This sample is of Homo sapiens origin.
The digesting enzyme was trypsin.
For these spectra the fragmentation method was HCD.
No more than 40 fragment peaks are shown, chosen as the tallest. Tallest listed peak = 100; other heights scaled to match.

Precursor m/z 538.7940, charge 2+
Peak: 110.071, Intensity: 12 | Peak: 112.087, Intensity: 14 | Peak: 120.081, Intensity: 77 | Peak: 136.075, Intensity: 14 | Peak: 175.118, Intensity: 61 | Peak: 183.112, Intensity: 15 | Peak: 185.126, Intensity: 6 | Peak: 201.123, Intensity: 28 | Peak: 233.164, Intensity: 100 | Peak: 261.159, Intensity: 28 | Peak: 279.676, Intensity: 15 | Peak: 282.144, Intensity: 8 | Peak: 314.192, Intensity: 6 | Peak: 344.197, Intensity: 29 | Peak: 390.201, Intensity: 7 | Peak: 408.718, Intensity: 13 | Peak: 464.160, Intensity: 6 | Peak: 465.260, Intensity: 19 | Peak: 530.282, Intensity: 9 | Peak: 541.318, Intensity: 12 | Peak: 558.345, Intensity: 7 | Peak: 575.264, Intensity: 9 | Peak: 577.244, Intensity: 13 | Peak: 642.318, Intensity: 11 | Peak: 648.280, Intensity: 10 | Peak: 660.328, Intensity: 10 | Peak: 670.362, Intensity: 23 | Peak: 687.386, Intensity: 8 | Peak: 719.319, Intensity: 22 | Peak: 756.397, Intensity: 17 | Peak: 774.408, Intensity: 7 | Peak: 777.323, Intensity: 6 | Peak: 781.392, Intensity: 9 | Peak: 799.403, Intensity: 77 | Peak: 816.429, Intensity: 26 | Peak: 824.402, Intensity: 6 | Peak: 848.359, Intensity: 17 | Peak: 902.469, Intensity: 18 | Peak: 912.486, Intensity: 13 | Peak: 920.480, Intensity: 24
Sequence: FIEEQVRR [firm]
Modifications: none
Molecular formula: C47H77N15O14
Precursor mass error: -3.7 ppm
Intensity explained: 69%
From protein: DNA/RNA-binding protein KIN17 (KIN, O60870)
Neutral mass: 1075.573 Da
Peaks accounted for:
Peak: 110.071, Intensity: 12 [?] | Peak: 112.087, Intensity: 14 [immonium R-NH3] | Peak: 120.081, Intensity: 77 [immonium F] | Peak: 136.075, Intensity: 14 [?] | Peak: 175.118, Intensity: 61 [y_1] | Peak: 183.112, Intensity: 15 [?] | Peak: 185.126, Intensity: 6 [?] | Peak: 201.123, Intensity: 28 [?] | Peak: 233.164, Intensity: 100 [a_2] | Peak: 261.159, Intensity: 28 [b_2] | Peak: 279.676, Intensity: 15 [y_4++] | Peak: 282.144, Intensity: 8 [?] | Peak: 314.192, Intensity: 6 [y_2-NH3] | Peak: 344.197, Intensity: 29 [y_5++] | Peak: 390.201, Intensity: 7 [b_3] | Peak: 408.718, Intensity: 13 [y_6++] | Peak: 464.160, Intensity: 6 [?] | Peak: 465.260, Intensity: 19 [y_7++] | Peak: 530.282, Intensity: 9 [p-NH3++] | Peak: 541.318, Intensity: 12 [y_4-NH3] | Peak: 558.345, Intensity: 7 [y_4] | Peak: 575.264, Intensity: 9 [?] | Peak: 577.244, Intensity: 13 [?] | Peak: 642.318, Intensity: 11 [?] | Peak: 648.280, Intensity: 10 [?] | Peak: 660.328, Intensity: 10 [?] | Peak: 670.362, Intensity: 23 [y_5-NH3] | Peak: 687.386, Intensity: 8 [y_5] | Peak: 719.319, Intensity: 22 [?] | Peak: 756.397, Intensity: 17 [?] | Peak: 774.408, Intensity: 7 [?] | Peak: 777.323, Intensity: 6 [?] | Peak: 781.392, Intensity: 9 [?] | Peak: 799.403, Intensity: 77 [y_6-NH3] | Peak: 816.429, Intensity: 26 [y_6] | Peak: 824.402, Intensity: 6 [?] | Peak: 848.359, Intensity: 17 [?] | Peak: 902.469, Intensity: 18 [b_7] | Peak: 912.486, Intensity: 13 [y_7-NH3] | Peak: 920.480, Intensity: 24 [?]